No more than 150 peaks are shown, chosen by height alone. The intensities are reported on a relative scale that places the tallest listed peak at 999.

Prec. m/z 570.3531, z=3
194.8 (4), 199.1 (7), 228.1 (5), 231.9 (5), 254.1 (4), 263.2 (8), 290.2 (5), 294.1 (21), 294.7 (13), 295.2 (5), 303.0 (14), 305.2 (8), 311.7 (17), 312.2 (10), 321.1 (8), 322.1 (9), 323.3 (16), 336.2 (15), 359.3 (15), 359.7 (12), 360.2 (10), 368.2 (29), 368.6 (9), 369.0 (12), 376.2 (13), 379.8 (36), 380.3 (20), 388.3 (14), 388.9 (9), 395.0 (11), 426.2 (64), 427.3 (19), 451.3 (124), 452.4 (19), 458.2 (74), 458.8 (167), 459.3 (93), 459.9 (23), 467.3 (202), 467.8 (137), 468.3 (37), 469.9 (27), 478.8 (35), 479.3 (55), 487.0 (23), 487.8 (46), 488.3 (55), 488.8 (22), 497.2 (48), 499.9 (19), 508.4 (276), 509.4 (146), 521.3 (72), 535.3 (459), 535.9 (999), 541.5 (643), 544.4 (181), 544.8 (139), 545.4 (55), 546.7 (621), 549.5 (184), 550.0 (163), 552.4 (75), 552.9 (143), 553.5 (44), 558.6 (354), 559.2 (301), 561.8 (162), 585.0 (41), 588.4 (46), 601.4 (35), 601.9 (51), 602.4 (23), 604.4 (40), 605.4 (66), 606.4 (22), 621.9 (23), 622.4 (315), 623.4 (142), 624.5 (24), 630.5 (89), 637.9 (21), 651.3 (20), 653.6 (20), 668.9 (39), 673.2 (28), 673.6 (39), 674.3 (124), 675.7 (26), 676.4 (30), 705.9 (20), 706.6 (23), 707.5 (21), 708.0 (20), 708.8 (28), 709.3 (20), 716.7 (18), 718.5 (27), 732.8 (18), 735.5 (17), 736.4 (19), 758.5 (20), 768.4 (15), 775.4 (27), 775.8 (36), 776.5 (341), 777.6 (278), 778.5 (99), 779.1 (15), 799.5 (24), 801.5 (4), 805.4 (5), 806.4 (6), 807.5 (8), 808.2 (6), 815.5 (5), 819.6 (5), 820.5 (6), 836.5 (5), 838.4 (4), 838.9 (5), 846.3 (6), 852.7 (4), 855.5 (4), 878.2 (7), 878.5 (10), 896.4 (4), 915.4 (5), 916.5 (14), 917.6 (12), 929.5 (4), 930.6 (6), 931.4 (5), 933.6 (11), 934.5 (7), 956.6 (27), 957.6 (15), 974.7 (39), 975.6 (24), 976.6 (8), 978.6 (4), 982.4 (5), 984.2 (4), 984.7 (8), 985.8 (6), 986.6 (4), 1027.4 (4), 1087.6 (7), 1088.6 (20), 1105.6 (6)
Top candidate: (+304.21)-LGISTPTINGK(+304.21)
Match confidence: very strong
Modifications: a TMTpro tag on the N-terminus and a TMTpro tag on K11; Elemental formula: C64[13C]14H135N15[15N]4O22; Error: -0.3 ppm; Share of listed intensity explained: 25%; Bond coverage: 6 of 10; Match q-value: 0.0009; Protein match: Zinc metalloproteinase / aureolysin (KY5_6977c, A0A291QKM1); Residues: 819-829; Species: Streptomyces formicae; Order not shown by the fragments: L1-I3, S4-T5, P6-T7
Interpreted peaks: 451.3 (y1), 508.4 (y2), 622.4 (y3), 467.3 (y6++), 588.4 (b3), 776.5 (b5), 974.7 (b7), 487.8 (b7++), 544.4 (b8++), 604.4 (y3-H2O), 605.4 (y3-NH3), 718.5 (y4-NH3), 535.3 (b8-H2O++), 452.4 (y1 M+1), 606.4 (y3-NH3 M+1), 623.4 (y3 M+1), 975.6 (b7 M+1)

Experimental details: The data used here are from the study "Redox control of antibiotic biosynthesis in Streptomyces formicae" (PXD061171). Sample source (organism): Streptomyces formicae. Recorded for this sample: material: whole-cell biomass; medium: SFM agar; time: 5 days growth. Protein cleavage by trypsin. Which instrument and fragmentation? Orbitrap Eclipse and CID. Fragments were measured at unit resolution, so match them within 0.5 m/z.